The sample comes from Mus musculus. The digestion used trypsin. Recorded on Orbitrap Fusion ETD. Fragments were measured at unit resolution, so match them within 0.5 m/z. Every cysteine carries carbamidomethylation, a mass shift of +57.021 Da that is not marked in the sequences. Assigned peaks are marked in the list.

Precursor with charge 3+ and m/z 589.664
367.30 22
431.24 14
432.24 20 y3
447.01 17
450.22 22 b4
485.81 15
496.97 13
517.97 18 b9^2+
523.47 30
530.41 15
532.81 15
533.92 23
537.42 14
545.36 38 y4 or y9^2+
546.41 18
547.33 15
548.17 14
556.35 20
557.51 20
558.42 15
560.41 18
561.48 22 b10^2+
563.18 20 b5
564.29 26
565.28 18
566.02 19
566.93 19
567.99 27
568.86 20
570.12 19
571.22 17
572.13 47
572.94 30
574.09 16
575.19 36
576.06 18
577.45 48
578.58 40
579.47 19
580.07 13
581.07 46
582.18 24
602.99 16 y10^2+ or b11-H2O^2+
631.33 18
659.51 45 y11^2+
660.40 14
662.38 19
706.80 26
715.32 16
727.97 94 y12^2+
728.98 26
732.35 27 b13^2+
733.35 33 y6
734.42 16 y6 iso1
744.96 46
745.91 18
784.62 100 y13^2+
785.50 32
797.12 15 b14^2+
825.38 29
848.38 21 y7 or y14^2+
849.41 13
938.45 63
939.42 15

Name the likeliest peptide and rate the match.
AKLHIDQIDSTLKER [99%]